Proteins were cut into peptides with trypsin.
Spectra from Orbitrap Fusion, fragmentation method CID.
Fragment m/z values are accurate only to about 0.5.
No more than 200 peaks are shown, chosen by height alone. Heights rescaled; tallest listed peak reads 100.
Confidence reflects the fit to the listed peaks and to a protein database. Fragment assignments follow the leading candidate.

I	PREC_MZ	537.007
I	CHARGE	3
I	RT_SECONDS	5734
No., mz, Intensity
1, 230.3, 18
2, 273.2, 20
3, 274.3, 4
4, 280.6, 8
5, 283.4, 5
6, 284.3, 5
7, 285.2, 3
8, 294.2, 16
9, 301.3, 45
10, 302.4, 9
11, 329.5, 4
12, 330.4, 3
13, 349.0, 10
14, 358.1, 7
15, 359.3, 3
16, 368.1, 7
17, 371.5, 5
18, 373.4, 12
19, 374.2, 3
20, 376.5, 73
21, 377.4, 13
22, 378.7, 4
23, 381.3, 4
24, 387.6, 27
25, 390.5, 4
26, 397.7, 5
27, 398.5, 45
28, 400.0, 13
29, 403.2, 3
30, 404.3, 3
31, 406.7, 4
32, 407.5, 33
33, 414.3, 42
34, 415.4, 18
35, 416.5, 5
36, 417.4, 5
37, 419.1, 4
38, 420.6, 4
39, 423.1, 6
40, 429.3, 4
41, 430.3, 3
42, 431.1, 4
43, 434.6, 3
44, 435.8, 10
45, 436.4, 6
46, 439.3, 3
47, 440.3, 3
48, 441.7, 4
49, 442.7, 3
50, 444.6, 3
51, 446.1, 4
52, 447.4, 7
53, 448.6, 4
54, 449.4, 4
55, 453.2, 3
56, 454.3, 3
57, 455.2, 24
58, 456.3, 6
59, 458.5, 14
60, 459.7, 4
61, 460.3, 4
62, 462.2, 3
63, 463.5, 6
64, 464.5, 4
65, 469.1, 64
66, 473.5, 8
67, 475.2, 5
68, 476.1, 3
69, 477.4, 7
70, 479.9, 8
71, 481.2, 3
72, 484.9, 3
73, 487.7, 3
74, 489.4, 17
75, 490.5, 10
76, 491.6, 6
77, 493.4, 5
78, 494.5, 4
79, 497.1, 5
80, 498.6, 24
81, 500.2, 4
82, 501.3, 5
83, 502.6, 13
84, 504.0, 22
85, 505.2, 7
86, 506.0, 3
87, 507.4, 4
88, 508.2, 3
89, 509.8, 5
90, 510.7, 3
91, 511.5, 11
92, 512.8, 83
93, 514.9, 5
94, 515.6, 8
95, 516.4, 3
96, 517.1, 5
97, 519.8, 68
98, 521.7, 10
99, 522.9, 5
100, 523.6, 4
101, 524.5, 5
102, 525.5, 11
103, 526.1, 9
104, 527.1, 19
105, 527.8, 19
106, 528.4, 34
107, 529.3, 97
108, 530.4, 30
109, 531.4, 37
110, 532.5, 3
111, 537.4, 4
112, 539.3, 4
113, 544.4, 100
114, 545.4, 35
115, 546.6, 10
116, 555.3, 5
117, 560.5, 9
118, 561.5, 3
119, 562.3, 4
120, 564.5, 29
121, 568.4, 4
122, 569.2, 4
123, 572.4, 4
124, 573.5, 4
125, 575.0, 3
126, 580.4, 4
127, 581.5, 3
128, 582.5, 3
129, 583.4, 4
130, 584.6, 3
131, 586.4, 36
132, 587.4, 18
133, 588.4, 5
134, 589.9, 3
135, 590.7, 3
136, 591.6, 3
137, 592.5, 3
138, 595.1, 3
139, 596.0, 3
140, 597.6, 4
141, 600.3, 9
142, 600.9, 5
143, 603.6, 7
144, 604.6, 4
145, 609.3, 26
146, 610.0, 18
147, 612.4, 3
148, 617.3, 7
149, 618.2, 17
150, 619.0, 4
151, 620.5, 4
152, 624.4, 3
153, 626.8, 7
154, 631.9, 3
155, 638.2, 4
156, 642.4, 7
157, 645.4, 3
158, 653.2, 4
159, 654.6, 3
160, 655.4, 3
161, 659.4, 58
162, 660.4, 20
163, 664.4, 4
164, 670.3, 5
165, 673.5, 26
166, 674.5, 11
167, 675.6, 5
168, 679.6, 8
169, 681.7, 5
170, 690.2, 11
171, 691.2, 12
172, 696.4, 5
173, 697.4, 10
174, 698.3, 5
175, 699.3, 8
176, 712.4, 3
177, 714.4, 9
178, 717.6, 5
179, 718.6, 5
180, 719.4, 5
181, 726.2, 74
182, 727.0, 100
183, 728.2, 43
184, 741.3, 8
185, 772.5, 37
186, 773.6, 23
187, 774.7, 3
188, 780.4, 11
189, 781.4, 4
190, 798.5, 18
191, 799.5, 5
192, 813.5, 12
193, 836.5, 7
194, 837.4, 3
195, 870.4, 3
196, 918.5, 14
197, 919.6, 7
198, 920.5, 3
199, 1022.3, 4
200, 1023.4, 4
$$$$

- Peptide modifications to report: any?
  Yes; a TMT 6/10/11-plex tag on the N-terminus, a TMT 6/10/11-plex tag on K1 and a TMT 6/10/11-plex tag on K7.

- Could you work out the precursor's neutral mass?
  First m/z − 1.00728, then × 3: 1607.999 Da.

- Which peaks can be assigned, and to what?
  y1 376.5, y2 489.4, y3 586.4, y4 673.5, y5 836.5, b3++ 469.1, b4++ 512.8, b3-H2O 918.5, precursor-H2O+++ 531.4, y1 13C 377.4, y4 13C 674.5, y5 13C 837.4

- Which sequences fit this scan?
  [TMT6plex]-K[TMT6plex]WYSPIK[TMT6plex] 98%

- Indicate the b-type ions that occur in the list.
  b3 and b4.

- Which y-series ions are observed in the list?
  y1, y2, y3, y4 and y5.

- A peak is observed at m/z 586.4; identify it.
  Ion: y3. m/z: 586.4. Corresponds to the last 3 residues (PIK), charge 1+.

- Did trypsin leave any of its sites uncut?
  Missed after K1; count 1.